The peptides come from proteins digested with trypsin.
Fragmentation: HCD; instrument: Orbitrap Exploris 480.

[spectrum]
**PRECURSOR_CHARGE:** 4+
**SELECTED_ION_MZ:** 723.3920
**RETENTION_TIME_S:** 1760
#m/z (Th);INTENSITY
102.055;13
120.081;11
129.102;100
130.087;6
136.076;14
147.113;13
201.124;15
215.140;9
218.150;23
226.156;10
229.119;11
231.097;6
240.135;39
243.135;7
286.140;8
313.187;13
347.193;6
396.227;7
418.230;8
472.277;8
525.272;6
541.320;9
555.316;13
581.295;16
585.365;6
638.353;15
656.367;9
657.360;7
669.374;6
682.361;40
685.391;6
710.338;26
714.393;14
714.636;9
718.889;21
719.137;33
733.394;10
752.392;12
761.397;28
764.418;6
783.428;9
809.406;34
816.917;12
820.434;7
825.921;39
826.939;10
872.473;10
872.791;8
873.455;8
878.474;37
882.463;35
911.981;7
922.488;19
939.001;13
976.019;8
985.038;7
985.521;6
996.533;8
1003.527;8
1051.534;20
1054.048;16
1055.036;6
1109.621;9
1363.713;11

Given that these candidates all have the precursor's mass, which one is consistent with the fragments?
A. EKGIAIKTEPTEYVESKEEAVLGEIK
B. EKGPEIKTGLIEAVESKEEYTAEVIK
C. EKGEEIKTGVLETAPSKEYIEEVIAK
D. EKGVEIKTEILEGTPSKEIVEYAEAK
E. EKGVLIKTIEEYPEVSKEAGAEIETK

EKGVEIKTEILEGTPSKEIVEYAEAK, listed as D.

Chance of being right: 0.99
Peaks accounted for:
* 147.11 = y1
* 218.15 = y2
* 347.19 = y3
* 418.23 = y4
* 581.30 = y5
* 710.34 = y6
* 809.41 = y7
* 922.49 = y8
* 1051.53 = y9
* 1363.71 = y12
* 682.36 = y12^2
* 761.40 = y14^2
* 825.92 = y15^2
* 882.46 = y16^2
* 939.00 = y17^2
* 1003.53 = y18^2
* 1054.05 = y19^2
* 783.43 = y21^3
* 878.47 = y24^3
* 656.37 = b6
* 685.39 = b12^2
* 764.42 = b14^2
* 985.04 = b18^2
* 129.10 = y1-18
* 130.09 = y1-17
* 201.12 = y2-17
* 752.39 = y14-18^2
* 816.92 = y15-18^2
* 873.46 = y16-18^2
* 240.14 = b2-18
* 396.23 = b4-18
* 525.27 = b5-18
* 638.35 = b6-18
* 996.53 = b9-18
* 1109.62 = b10-18
* 555.32 = b10-18^2
* 976.02 = b18-18^2
* 102.06 = a1
* 718.89 = precursor-18^4
* 719.14 = precursor-17^4
* 215.14 = int(EI-28)
* 229.12 = int(VE)
* 231.10 = int(TE)
* 243.14 = int(EI)
* 286.14 = int(GVE)
* 313.19 = int(PSK)
* 472.28 = int(EIKT)
* 136.08 = Y immonium